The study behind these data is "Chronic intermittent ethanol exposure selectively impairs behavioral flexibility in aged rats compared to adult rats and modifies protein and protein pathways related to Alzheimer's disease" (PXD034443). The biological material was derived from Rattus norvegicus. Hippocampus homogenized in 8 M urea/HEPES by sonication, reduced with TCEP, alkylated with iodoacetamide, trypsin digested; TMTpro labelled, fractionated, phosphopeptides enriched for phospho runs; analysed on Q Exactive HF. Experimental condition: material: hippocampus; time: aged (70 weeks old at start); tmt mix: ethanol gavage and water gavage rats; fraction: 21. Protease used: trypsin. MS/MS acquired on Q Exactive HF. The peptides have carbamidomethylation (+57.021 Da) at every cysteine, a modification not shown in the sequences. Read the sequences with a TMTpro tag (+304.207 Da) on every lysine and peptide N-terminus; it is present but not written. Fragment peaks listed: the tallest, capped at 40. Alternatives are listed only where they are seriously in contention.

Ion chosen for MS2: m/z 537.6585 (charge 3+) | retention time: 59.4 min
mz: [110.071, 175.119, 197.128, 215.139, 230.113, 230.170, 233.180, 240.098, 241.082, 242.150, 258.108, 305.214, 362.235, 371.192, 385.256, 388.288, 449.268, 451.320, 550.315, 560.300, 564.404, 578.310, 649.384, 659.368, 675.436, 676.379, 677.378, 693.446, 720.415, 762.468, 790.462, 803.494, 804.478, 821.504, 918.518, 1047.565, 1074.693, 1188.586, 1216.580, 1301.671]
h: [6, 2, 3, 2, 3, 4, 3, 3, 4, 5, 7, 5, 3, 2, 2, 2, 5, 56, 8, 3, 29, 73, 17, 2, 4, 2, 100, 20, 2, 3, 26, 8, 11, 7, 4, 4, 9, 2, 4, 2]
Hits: {"GSEVIQEIK": "99%"}
Modifications: only the fixed ones
Chemical formula: C59[13C]14H125N13[15N]4O22
Precursor error: +0.0 ppm
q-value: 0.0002
Observed mass: 1609.954 Da
Order not shown by the fragments: none
Annotated peaks: 230.113 internal QE-CO | 240.098 internal QE-H2O | 242.150 internal IQ | 258.108 internal QE | 305.214 cleaved tag | 362.235 b1+ | 371.192 internal IQE | 449.268 b2+ | 451.320 y1+ | 550.315 a3+ | 560.300 b3-H2O+ | 564.404 y2+ | 578.310 b3+ | 649.384 a4+ | 659.368 b4-H2O+ | 675.436 y3-H2O+ | 677.378 b4+ | 693.446 y3+ | 762.468 a5+ | 790.462 b5+ | 803.494 y4-H2O+ | 804.478 y4-NH3+ | 821.504 y4+ | 918.518 b6+ | 1047.565 b7+